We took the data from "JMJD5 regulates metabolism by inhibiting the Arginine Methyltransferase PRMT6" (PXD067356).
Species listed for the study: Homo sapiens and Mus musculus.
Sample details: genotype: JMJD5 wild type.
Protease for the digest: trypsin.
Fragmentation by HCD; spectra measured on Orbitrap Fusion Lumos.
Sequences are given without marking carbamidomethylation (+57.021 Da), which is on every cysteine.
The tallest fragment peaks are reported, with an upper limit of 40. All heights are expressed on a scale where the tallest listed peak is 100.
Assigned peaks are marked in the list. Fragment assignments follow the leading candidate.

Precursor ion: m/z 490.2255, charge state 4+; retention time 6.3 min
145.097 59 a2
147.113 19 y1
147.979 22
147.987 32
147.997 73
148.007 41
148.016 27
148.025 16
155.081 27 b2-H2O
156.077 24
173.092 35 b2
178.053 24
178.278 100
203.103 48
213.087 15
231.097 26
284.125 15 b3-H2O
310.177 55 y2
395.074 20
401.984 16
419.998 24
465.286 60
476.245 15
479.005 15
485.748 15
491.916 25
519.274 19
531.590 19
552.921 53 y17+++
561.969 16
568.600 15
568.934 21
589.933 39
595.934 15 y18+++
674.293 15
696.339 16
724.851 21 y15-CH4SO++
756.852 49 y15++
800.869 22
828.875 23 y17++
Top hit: ATEGSGSM(ox)RGGGGGNAREYK (probable)
Modifications: oxidation on M8; Molecular formula: C76H124N28O31S; Calculated mass: 1956.8708 Da; Mass error: +1.1 ppm; Backbone bonds with an ion: 5 of 19; From protein: E3 UFM1-protein ligase 1 (UFL1, O94874); Position in protein: 425-444; Protein's organism: Homo sapiens; Neutral mass: 1956.873 Da; Order not shown by the fragments: A1-T2, G4-S5, G6-E18